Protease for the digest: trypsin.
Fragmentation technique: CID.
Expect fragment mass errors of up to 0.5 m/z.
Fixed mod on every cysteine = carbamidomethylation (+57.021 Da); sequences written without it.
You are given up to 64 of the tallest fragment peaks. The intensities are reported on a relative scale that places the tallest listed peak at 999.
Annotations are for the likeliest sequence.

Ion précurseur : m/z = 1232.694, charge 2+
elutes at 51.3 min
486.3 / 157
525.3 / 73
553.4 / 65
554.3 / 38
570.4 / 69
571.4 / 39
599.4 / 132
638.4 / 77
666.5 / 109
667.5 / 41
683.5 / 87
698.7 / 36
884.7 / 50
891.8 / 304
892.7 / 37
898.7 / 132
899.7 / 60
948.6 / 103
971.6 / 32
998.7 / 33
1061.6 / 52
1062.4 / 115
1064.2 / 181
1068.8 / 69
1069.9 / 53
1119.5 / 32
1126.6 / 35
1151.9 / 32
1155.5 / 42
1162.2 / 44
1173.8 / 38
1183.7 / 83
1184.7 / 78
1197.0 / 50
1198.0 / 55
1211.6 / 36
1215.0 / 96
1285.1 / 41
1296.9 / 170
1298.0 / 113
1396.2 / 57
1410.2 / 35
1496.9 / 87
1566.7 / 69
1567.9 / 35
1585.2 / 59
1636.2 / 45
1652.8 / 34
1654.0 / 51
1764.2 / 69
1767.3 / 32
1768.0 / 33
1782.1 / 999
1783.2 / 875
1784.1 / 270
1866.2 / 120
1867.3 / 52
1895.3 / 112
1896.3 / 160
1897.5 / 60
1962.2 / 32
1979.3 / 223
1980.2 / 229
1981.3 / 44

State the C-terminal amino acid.
Lysine (K)

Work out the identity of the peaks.
486.3 y4
599.4 y5 +L
698.7 y6 +V
898.7 y8 +SL
1068.8 y10 +AV
1197.0 y11 +K
1396.2 y14 +GAA
1496.9 y15 +T
1782.1 y18 +PTS
891.8 y18²⁺
1895.3 y19 +I
570.4 b6
683.5 b7 +I
1654.0 b18
1767.3 b19 +L
1866.2 b20 +V
1979.3 b21 +L
1764.2 y18-H2O
553.4 b6-NH3
666.5 b7-NH3
1962.2 b21-NH3
667.5 b7-NH3 iso1
899.7 y8 iso1
1069.9 y10 iso1
1783.2 y18 iso1
1867.3 b20 iso1
1896.3 y19 iso1
1980.2 b21 iso1

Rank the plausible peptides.
1. AAAENIIPTSTGAAKAVSLVLPELK (prob. 99%)

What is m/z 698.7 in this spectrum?
Peak m/z 698.7 -> y6: the last 6 residues (VLPELK), charge 1+.